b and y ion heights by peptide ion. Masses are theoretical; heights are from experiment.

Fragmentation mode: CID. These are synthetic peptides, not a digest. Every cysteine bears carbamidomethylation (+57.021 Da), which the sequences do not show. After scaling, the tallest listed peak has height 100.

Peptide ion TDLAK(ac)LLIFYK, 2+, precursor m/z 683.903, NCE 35
217.082/3 b2+
310.176/21 y2+
330.166/8 b3+
401.203/8 b4+
455.784/1 b8++
457.245/100 y3+
519.323/1 y8++
529.318/1 b9++
570.329/67 y4+
571.309/36 b5+
575.865/33 y9++
610.850/3 b10++
633.379/2 y10++
796.497/43 y6+
797.477/64 b7+
910.561/72 b8+
966.602/32 y7+
1037.639/20 y8+
1057.629/19 b9+
1150.723/13 y9+
1220.693/27 b10+

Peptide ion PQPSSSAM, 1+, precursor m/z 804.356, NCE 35
395.159/1 y4+
410.203/2 b4+
497.235/2 b5+
579.244/100 y6+
584.267/4 b6+
655.305/11 b7+
707.303/1 y7+

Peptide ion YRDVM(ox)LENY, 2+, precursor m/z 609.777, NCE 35
182.081/7 y1+
296.124/46 y2+
320.172/5 b2+
397.697/2 b6++
425.167/7 y3+
435.199/1 b3+
462.218/20 b7++
519.240/75 b8++
528.245/5 y8++
534.267/13 b4+
538.251/20 y4+
681.302/33 b5+
685.286/8 y5+
794.387/39 b6+
899.382/3 y7+
923.429/100 b7+
1037.472/21 b8+
1055.483/1 y8+

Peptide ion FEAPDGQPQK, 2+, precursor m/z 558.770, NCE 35
277.118/61 b2+
348.155/41 b3+
372.224/15 y3+
385.196/8 y7++
420.714/49 y8++
485.235/2 y9++
672.331/3 y6+
745.315/11 b7+
769.384/100 y7+
840.421/77 y8+
842.368/1 b8+
969.464/2 y9+
970.427/4 b9+